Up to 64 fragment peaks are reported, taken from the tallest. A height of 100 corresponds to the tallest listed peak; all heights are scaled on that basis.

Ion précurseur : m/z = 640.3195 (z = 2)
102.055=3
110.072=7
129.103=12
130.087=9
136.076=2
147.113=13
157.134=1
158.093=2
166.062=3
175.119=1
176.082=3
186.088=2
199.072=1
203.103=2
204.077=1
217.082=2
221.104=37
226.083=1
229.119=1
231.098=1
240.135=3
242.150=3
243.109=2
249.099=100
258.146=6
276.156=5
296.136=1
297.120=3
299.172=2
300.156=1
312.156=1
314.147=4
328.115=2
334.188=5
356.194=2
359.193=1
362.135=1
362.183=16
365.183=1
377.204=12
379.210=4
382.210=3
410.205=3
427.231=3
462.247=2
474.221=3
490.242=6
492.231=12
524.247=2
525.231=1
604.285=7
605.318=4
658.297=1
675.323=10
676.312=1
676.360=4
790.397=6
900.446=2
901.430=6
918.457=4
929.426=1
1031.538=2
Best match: [Gln->pyro-Glu]-QHIQNAIDTEK (confidence 99%)
PTMs: cyclisation to pyroglutamate on the N-terminus
Calculated monoisotopic mass: 1278.6204 Da
Error: +3.1 ppm
Protein: ATP synthase peripheral stalk subunit b, mitochondrial (ATP5PB, P24539)
Position in protein: 144-154
What each peak is: 147.113 is y1, 276.156 is y2, 377.204 is y3, 492.231 is y4, 605.318 is y5, 676.360 is y6, 790.397 is y7, 918.457 is y8, 1031.538 is y9, 249.099 is b2, 362.183 is b3, 490.242 is b4, 604.285 is b5, 675.323 is b6, 129.103 is y1-18, 130.087 is y1-17, 258.146 is y2-18, 359.193 is y3-18, 474.221 is y4-18, 900.446 is y8-18, 901.430 is y8-17, 658.297 is b6-17, 221.104 is a2, 334.188 is a3, 462.247 is a4, 158.093 is int. NA-28, 186.088 is int. NA, 199.072 is int. DT-18, 203.103 is int. TE-28, 217.082 is int. DT, 229.119 is int. ID, 231.098 is int. TE, 242.150 is int. IQ, 243.109 is int. QN, 299.172 is int. NAI, 300.156 is int. AID, 314.147 is int. QNA, 356.194 is int. IQN, 379.210 is int. HIQ, 427.231 is int. IQNA, 102.055 is E immonium, 110.072 is H immonium

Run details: The sample was prepared from Homo sapiens. Fragmentation was carried out by HCD.